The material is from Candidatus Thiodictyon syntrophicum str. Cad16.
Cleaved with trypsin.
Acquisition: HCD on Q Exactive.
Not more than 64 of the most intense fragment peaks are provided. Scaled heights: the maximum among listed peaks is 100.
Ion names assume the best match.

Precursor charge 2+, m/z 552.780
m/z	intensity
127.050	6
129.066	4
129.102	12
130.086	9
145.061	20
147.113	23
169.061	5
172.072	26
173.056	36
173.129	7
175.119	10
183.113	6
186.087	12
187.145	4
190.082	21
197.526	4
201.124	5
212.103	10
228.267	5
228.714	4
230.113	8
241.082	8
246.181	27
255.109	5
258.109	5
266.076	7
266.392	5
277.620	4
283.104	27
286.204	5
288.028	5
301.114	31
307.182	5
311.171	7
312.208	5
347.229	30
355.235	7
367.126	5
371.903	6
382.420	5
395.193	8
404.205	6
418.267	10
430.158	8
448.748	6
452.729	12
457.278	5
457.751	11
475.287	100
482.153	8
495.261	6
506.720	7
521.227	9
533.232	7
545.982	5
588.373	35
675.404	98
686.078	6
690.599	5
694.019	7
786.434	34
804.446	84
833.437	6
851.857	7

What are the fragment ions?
{"int(GA)": 129.066, "y1-H2O": 129.102, "y1-NH3": 130.086, "a2": 145.061, "y1": 147.113, "b2": 173.056, "int(SI-CO)": 173.129, "int(SI-H2O)": 183.113, "int(GQ)": 186.087, "int(SI)": 201.124, "int(GAT-H2O)": 212.103, "int(GAT)": 230.113, "y2": 246.181, "int(QE)": 258.109, "b3-H2O": 283.104, "b3": 301.114, "y3": 347.229, "y4": 418.267, "b4": 430.158, "y5-H2O": 457.278, "y9-H2O^2": 457.751, "y5": 475.287, "y6": 588.373, "y7": 675.404, "y8-H2O": 786.434, "y8": 804.446}

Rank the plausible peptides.
DGQESIGATVK (0.99)

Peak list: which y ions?
y1, y2, y3, y4, y5, y6, y7 and y8.

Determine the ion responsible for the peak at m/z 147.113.
The annotation at m/z 147.113 is y1, which stands for the last residue (K), charge 1+.

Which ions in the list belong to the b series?
b2, b3 and b4.

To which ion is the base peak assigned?
Ion y5 is the peak at m/z 475.287: the last 5 residues (GATVK), charge 1+.